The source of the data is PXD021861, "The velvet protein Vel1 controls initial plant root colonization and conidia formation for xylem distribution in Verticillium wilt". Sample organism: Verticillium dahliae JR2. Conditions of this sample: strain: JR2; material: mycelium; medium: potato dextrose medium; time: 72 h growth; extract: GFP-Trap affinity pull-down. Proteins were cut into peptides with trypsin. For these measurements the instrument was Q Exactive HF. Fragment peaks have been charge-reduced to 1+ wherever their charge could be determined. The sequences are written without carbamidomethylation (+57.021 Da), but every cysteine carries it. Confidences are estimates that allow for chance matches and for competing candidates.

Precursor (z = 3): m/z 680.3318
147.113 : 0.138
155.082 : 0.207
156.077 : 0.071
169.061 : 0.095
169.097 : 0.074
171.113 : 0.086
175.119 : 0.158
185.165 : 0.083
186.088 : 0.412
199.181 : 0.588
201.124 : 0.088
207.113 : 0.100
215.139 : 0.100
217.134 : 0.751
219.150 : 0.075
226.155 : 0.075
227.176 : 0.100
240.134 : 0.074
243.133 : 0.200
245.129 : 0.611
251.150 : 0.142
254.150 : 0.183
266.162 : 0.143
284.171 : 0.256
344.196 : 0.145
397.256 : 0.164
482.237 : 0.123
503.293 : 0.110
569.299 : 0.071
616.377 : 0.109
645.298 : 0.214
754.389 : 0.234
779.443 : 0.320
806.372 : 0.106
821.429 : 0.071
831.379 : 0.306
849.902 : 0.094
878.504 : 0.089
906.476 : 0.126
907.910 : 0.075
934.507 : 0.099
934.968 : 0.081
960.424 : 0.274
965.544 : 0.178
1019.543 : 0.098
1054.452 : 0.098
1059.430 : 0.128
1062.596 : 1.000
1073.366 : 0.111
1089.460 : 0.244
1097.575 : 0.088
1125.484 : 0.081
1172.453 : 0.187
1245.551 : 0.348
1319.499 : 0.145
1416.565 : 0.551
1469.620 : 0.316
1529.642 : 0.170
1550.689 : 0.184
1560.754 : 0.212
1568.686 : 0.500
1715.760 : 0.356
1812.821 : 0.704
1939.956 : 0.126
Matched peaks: y1 (147.113), y2 (284.171), y3 (397.256), y5 (569.299), y7 (754.389), y9 (1054.452), y10 (1125.484), y13 (1469.620), y14 (1568.686), y15 (1715.760), y16 (1812.821), b2 (227.176), y2-H2O (266.162), y14-H2O (1550.689), a2 (199.181), int PFV (344.196)
Leading candidate: LIPFVTDQAYDGQGDIHK and a sodium ion in place of a proton (+21.982 Da), position not fixed by the fragments
Reliability: 90%